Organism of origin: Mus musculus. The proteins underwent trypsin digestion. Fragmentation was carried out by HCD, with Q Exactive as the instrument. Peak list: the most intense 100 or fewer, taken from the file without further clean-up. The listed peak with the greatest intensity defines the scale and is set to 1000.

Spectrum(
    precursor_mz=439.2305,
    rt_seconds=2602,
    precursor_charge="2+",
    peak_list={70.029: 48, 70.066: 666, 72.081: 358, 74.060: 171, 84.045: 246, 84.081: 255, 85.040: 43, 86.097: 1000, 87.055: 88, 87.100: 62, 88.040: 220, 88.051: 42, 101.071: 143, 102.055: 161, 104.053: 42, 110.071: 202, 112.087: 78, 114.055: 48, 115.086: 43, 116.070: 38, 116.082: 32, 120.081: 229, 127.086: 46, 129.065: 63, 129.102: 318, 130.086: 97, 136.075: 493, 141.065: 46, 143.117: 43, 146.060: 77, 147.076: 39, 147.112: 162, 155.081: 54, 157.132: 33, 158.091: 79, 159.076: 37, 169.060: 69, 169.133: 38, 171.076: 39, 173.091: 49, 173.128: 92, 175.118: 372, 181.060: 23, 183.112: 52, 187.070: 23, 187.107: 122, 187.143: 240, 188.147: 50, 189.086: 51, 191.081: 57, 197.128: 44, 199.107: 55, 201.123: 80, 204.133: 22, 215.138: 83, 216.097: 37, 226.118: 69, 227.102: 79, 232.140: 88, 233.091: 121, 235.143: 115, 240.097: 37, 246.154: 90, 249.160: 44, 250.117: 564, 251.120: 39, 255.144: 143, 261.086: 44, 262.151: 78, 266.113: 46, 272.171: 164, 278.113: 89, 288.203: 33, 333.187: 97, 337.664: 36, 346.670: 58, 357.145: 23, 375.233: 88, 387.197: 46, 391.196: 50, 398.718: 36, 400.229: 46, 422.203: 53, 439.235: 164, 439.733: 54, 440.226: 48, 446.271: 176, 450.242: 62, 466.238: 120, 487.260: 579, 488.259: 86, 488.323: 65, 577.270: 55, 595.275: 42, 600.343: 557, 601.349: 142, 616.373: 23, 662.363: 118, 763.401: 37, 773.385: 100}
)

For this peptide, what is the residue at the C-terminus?
R (arginine).

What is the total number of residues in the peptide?
7 residues.

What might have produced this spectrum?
{"NYLSQPR": "firm, 99%"}

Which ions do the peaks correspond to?
m/z 70.066: immonium P
m/z 84.045: immonium Q-17
m/z 86.097: immonium L/I
m/z 87.055: a(1)
m/z 87.100: immonium L/I+i
m/z 101.071: immonium Q
m/z 112.087: immonium R-17
m/z 136.075: immonium Y
m/z 158.091: y(1)-17
m/z 173.128: internal LS-28
m/z 175.118: y(1)
m/z 183.112: internal LS-18
m/z 201.123: internal LS
m/z 216.097: internal SQ
m/z 226.118: internal QP
m/z 250.117: a(2)
m/z 251.120: a(2)+i
m/z 255.144: y(2)-17
m/z 261.086: b(2)-17
m/z 272.171: y(2)
m/z 278.113: b(2)
m/z 391.196: b(3)
m/z 400.229: y(3)
m/z 487.260: y(4)
m/z 488.259: y(4)+i
m/z 600.343: y(5)
m/z 601.349: y(5)+i
m/z 763.401: y(6)

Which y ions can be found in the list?
y1, y2, y3, y4, y5 and y6.

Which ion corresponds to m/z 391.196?
The ion observed at m/z 391.196 is b(3). It represents the first 3 residues (NYL), charge 1+.

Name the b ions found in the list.
b2 and b3.

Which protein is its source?
V-type proton ATPase subunit B, brain isoform (Atp6v1b2, P62814), residues 38 to 44.